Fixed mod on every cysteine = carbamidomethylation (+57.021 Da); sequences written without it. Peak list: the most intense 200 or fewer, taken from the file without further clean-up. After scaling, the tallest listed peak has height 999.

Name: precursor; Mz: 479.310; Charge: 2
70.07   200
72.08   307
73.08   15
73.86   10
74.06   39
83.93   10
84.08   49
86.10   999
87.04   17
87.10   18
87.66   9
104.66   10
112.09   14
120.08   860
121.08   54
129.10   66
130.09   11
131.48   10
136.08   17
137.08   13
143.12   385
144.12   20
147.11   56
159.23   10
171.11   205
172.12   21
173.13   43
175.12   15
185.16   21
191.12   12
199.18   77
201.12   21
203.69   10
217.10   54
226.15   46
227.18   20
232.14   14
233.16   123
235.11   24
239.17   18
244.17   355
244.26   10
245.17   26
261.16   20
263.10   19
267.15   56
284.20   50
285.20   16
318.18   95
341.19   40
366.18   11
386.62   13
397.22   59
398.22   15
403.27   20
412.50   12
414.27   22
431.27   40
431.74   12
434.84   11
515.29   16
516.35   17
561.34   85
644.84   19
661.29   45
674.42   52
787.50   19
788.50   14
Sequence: AVLLFGIPK [0.99]
Mods: none | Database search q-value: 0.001 | Source protein: Delta-aminolevulinic acid dehydratase (hemB, P56074) | Position in protein: 73-81 | Species: Helicobacter pylori | Neutral mass: 956.605 Da | Order not shown by the fragments: A1-V2, G6-I7
Ions assigned:
86.10: imm. L/I
120.08: imm. F
143.12: a2
244.17: y2
72.08: imm. V
171.11: b2
70.07: imm. P
233.16: int. LF-28
318.18: int. LFG
561.34: y5
199.18: int. LL-28
129.10: y1-18
147.11: y1
121.08: imm. F iso1
674.42: y6
284.20: b3
84.08: imm. K-17
226.15: y2-18
431.27: int. LLFG
245.17: y2 iso1
414.27: y4
172.12: b2 iso1
227.18: int. LL
144.12: a2 iso1
261.16: int. LF
787.50: y7
87.10: imm. L/I iso1
285.20: b3 iso1
73.08: imm. V iso1
788.50: y7 iso1
130.09: y1-17

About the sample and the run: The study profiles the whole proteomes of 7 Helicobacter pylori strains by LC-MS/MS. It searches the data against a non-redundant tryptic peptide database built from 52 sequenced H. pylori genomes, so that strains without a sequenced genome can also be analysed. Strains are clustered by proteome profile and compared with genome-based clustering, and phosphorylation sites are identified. Enzyme used for proteolysis: trypsin.